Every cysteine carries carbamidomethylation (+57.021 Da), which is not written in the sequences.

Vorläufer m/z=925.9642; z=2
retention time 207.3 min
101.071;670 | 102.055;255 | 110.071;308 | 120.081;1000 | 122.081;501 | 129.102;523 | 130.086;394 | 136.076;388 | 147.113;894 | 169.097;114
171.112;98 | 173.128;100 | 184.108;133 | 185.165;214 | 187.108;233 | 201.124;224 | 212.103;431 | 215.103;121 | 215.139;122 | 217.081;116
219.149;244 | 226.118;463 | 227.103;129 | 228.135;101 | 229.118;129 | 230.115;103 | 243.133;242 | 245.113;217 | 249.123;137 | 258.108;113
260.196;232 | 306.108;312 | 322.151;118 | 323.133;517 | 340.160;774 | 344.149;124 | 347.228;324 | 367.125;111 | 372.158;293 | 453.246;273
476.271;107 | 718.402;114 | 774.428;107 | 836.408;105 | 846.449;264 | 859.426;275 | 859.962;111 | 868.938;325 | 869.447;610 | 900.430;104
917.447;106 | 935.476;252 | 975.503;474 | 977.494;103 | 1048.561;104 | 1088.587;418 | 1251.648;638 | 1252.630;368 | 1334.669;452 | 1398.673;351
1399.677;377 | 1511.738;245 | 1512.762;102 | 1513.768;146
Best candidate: NPQIM[Oxidation]YLEQELESLK
ID confidence: very high, 99%
Alternatives: n/a
PTMs: oxidation on M5 | Formula: C81H131N19O28S | Calculated mass: 1849.9132 Da | Precursor error: +0.4 ppm | Intensity explained: 63% | Bond coverage: 13 of 14 | Taxon: Homo sapiens | Observed mass: 1849.914 Da | Residues whose order the peaks leave open: E10-L11
Peaks accounted for: 101.071 imm Q; 102.055 imm E; 129.102 y1-H2O; 130.086 y1-NH3; 136.076 imm Y; 147.113 y1; 173.128 int. SL-CO; 184.108 a2; 201.124 int. SL; 212.103 b2; 215.139 int. LE-CO; 217.081 int. ES; 226.118 int. PQ; 230.115 int. EQ-CO; 243.133 int. LE; 258.108 int. EQ; 260.196 y2; 322.151 b3-H2O; 323.133 b3-NH3; 340.160 b3; 347.228 y3; 453.246 b4; 476.271 y4; 718.402 y6; 846.449 y7; 868.938 y14(2+); 869.447 y14(2+) iso1; 917.447 p-NH3(2+); 975.503 y8; 1088.587 y9; 1251.648 y10; 1398.673 y11; 1399.677 y11 iso1; 1511.738 y12

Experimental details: The sample was sourced from Homo sapiens. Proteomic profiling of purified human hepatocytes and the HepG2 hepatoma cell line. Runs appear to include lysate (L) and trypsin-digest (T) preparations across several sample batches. Sample details: method: Q Exactive, LC-MS/MS. Protease: trypsin. Frag. method: HCD.